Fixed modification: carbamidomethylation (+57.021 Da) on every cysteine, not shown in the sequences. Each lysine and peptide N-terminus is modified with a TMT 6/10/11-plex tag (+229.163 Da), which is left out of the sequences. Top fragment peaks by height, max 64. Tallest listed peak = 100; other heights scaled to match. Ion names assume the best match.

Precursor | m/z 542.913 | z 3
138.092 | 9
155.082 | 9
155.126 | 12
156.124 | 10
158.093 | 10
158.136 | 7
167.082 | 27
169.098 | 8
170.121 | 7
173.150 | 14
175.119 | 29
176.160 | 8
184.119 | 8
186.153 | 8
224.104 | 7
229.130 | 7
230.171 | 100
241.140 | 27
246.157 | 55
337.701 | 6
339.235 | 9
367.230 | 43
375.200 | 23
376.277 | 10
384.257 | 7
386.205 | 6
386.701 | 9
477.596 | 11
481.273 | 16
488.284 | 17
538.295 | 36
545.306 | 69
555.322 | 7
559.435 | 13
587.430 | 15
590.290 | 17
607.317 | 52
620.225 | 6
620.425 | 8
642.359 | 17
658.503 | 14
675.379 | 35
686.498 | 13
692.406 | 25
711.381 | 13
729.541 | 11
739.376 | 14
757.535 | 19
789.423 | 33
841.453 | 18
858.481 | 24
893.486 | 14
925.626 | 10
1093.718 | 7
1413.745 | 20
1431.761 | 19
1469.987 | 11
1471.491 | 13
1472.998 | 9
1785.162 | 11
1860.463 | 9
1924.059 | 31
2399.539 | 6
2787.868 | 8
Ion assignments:
158.09,y1-NH3
175.12,y1
184.12,b1^2
229.13,y2-NH3
230.17,cleaved tag
241.14,b2^2
246.16,y2
339.24,a1
367.23,b1
375.20,y3
481.27,b2
488.28,y4
538.30,b3
545.31,y5
607.32,b4-H3PO4
642.36,y6
711.38,y7-H3PO4
Match: HNGS(ph)LS(ph)PGLEAR
Assignment confidence: firm, 99%
Explained intensity: 46%; Bonds covered: 9 of 11; Taxon: Homo sapiens

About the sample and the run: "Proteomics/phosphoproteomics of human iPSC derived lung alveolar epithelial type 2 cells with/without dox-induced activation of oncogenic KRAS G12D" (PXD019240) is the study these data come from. Species: Homo sapiens. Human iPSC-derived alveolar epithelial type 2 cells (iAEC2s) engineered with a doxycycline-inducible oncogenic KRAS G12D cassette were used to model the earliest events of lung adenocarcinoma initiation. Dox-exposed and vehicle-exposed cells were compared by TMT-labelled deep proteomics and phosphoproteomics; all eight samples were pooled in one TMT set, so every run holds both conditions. Conditions of this sample: strain: iPSC line with NKX2-1 GFP and SFTPC tdTomato reporters; material: iPSC-derived alveolar epithelial type 2 cells; genotype: doxycycline-inducible KRAS G12D in AAVS1; extract: phosphopeptide enrichment; tmt mix: doxycycline vs vehicle. The protease here was trypsin. The measurements were made on Q Exactive HF-X. These are deconvoluted peaks, so an ion of higher charge, the precursor included, can appear at its 1+ m/z.